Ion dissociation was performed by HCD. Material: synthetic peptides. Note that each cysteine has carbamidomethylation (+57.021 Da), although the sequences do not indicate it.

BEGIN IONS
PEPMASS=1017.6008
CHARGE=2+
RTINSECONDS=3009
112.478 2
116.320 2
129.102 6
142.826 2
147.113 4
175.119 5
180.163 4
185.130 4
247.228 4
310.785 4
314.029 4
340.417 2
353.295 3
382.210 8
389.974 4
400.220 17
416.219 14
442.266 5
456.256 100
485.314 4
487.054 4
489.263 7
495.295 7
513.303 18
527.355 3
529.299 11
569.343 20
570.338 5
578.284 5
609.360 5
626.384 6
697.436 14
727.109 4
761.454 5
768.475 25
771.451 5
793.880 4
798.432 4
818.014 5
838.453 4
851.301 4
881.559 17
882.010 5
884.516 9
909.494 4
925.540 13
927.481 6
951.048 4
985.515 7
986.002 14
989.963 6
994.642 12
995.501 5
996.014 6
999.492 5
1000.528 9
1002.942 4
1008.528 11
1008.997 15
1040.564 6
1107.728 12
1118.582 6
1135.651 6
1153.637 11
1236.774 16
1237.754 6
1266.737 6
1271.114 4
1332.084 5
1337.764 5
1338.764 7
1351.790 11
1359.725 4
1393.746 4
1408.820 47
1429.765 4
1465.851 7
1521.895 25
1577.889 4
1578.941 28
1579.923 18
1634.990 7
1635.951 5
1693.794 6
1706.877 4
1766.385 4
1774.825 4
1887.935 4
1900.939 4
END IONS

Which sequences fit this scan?
#1 LASQLLGDELLLAKLPPSR 99%

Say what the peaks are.
175.119 -> y1 | 456.256 -> y4 | 569.343 -> y5 | 697.436 -> y6 | 768.475 -> y7 | 881.559 -> y8 | 994.642 -> y9 | 1107.728 -> y10 | 1236.774 -> y11 | 1351.790 -> y12 | 1408.820 -> y13 | 1521.895 -> y14 | 761.454 -> y14²⁺ | 1634.990 -> y15 | 882.010 -> y16²⁺ | 925.540 -> y17²⁺ | 185.130 -> b2 | 400.220 -> b4 | 513.303 -> b5 | 626.384 -> b6 | 798.432 -> b8 | 927.481 -> b9 | 1040.564 -> b10 | 1153.637 -> b11 | 1266.737 -> b12 | 1337.764 -> b13 | 1465.851 -> b14 | 1578.941 -> b15 | 382.210 -> b4-H2O | 495.295 -> b5-H2O | 609.360 -> b6-NH3 | 1135.651 -> b11-H2O | 442.266 -> int SQLL | 1338.764 -> b13 iso1

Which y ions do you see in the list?
y1, y4, y5, y6, y7, y8, y9, y10, y11, y12, y13, y14, y15, y16 and y17.

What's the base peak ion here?
It is y4 at m/z 456.256: the last 4 residues (PPSR), charge 1+.